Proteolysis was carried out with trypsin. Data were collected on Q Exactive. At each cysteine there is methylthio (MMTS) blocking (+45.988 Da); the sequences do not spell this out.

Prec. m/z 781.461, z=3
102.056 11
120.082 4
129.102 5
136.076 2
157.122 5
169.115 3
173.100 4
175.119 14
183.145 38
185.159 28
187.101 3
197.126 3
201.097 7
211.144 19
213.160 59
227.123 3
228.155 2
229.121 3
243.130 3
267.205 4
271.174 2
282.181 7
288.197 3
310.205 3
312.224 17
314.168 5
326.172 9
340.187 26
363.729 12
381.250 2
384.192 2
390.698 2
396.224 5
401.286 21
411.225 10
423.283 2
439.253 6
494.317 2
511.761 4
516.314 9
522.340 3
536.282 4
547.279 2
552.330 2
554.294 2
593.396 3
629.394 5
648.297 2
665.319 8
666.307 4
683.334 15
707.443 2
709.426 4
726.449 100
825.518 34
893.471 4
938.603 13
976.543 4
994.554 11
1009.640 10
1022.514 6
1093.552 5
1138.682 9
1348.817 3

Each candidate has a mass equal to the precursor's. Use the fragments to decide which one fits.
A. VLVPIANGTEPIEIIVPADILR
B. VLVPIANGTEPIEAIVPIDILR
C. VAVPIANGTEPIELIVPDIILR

B
Counting the matched b and y ions gives 11 for A, 16 for B and 7 for C.

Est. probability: 0.99
Assigned peaks: 102.056 immonium E; 175.119 y1; 211.144 internal-PI; 213.160 b2; 271.174 y2-NH3; 282.181 internal-PIA; 312.224 b3; 314.168 internal-IEA; 326.172 internal-PID; 340.187 internal-EPI; 363.729 y6 2+; 381.250 internal-VPIA; 396.224 internal-PIAN; 401.286 y3; 411.225 internal-PIEA; 439.253 internal-PIDI; 516.314 y4; 554.294 internal-PIANGT; 593.396 b6; 629.394 y5; 707.443 b7; 709.426 y6-NH3; 726.449 y6; 825.518 y7; 938.603 y8; 976.543 b10-H2O; 994.554 b10; 1009.640 y9; 1138.682 y10; 1348.817 y12